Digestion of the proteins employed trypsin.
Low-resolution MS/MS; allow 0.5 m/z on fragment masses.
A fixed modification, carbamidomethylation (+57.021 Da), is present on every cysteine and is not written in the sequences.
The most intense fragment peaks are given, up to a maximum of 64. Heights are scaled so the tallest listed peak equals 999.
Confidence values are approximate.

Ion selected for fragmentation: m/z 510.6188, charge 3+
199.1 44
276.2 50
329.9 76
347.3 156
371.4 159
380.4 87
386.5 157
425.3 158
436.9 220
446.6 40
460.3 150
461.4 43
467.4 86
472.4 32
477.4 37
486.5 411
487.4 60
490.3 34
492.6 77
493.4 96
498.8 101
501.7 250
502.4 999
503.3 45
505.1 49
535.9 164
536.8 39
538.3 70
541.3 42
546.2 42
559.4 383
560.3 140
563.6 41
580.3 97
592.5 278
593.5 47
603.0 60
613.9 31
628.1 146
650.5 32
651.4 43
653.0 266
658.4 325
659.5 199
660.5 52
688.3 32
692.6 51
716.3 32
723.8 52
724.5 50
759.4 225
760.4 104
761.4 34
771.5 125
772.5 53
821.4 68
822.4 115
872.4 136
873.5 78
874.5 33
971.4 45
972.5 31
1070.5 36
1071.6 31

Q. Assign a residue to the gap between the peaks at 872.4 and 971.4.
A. The residue mass of valine (V) is 99.1, which matches the gap of 99.0.

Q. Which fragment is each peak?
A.
276.2 y2
347.3 y3
460.3 y4
559.4 y5
658.4 y6
771.5 y7
386.5 y7(2+)
472.4 y9(2+)
688.3 b7
759.4 b8
380.4 b8(2+)
872.4 b9
436.9 b9(2+)
971.4 b10
486.5 b10(2+)
1070.5 b11
535.9 b11(2+)
592.5 b12(2+)
628.1 b13(2+)
692.6 b14(2+)
541.3 y5-H2O
371.4 b8-H2O(2+)
461.4 y4 13C
560.3 y5 13C
760.4 b8 13C
772.5 y7 13C
873.5 b9 13C
972.5 b10 13C

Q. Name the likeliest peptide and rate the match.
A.
#1 VGEATETALVVLAEK (0.99)